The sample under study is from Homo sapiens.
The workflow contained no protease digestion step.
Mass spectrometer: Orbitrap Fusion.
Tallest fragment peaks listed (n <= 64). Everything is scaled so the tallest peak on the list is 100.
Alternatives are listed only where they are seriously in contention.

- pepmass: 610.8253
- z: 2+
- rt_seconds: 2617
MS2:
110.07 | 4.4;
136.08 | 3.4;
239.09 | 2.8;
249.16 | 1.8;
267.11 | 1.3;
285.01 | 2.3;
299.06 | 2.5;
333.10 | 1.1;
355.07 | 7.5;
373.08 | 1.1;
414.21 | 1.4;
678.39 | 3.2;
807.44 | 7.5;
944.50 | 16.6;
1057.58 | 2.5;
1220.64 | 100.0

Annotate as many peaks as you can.
mz,ion
678.39,y5
807.44,y6
944.50,y7
1057.58,y8
414.21,b3
249.16,a2
1220.64,prec
110.07,imm(H)
136.08,imm(Y)

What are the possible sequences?
YLHEFRDKL
P(correct): 99%

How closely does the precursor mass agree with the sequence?
The m/z should be 610.8248 in theory, so the error is +0.9 ppm.

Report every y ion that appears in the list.
y5, y6, y7 and y8.

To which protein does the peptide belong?
Cyclin-dependent kinase inhibitor 3 (CDKN3, Q16667), residues 188 to 196.